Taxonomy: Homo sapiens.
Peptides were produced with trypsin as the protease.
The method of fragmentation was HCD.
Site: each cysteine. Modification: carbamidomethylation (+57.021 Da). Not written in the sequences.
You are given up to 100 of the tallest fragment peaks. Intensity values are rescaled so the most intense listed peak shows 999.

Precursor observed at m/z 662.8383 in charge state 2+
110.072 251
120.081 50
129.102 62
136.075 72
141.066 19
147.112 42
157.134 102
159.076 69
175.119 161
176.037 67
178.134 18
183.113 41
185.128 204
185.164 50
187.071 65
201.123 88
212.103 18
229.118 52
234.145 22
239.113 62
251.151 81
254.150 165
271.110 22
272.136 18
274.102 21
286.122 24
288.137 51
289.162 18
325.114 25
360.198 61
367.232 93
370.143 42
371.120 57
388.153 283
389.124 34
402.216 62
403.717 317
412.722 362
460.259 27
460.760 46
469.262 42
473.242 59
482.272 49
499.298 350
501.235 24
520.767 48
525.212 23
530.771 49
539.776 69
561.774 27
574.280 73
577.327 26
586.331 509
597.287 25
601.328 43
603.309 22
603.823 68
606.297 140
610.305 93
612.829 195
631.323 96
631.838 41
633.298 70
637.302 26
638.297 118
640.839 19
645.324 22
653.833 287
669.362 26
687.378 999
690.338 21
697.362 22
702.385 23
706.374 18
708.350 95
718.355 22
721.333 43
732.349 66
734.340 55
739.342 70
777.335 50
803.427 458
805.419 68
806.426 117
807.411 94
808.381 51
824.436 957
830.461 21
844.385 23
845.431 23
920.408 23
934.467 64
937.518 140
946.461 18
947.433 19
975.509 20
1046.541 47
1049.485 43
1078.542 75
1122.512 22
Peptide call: [Carbamyl]-LACIHTSPLNR
Reliability: 0.90
Molecular formula: C55H93N19O17S
Monoisotopic mass: 1323.6718 Da
Error: -7.3 ppm
Bond coverage: 7 of 10
Species: Homo sapiens
Residues the ladder does not order: L1-C3, P8-L9
Interpreted peaks: y6 687.378, y7 824.436, y5 586.331, y7^2+ 412.722, y4 499.298, y7-18^2+ 403.717, parent-18^2+ 653.833, Imm-H 110.072, y1 175.119, y8 937.518, y7-18 806.426, y7-17 807.411, internal-IH 251.151, a1 129.102, internal-HT 239.113, b7-18 808.381, y4-17 482.272, y8^2+ 469.262, y8-18^2+ 460.259, y6-18 669.362, y2-17 272.136, y2 289.162